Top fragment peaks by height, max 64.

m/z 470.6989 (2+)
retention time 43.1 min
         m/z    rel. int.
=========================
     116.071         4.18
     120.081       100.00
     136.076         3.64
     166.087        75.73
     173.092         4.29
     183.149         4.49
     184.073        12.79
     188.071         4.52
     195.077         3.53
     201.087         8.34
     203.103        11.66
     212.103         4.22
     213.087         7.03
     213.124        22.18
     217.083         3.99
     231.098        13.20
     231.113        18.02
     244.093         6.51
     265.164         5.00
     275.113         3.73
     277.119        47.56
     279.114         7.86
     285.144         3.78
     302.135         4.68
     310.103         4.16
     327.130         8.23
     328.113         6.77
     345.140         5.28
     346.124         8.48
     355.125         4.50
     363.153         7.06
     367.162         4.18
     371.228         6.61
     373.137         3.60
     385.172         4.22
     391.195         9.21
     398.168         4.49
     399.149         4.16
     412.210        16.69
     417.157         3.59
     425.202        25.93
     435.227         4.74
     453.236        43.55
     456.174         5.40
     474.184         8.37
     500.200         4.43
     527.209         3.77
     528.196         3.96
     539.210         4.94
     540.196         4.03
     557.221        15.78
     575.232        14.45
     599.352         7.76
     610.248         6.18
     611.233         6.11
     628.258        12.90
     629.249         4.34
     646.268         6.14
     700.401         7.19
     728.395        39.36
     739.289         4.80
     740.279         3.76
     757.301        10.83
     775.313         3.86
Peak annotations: 166.087 (y1) | 231.098 (b2) | 346.124 (b3) | 474.184 (b4) | 575.232 (b5) | 646.268 (b6) | 775.313 (b7) | 277.119 (y2-H2O) | 213.087 (b2-H2O) | 328.113 (b3-H2O) | 456.174 (b4-H2O) | 557.221 (b5-H2O) | 628.258 (b6-H2O) | 757.301 (b7-H2O) | 203.103 (a2) | 173.092 (internal-TA) | 201.087 (internal-AE) | 244.093 (internal-DQ) | 302.135 (internal-TAE) | 327.130 (internal-DQT-H2O) | 345.140 (internal-DQT) | 355.125 (internal-EDQ-H2O) | 373.137 (internal-EDQ) | 120.081 (imm. F)
Assignment: TEDQTAEF, probability 0.99
Mods: none
Calculated mass: 939.3822 Da
Precursor error: +1.2 ppm
Matched intensity: 54%
Backbone bonds with an ion: 6 of 7
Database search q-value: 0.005
From protein: Myosin light polypeptide 6 (MYL6, P60660)
Position in protein: 5-12
Organism: Homo sapiens
Order not shown by the fragments: T1-E2

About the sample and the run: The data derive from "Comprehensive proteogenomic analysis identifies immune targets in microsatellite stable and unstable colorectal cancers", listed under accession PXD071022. Material from Homo sapiens was analysed. Digestion enzyme: none used. Tandem mass spectra were obtained on Orbitrap Ascend.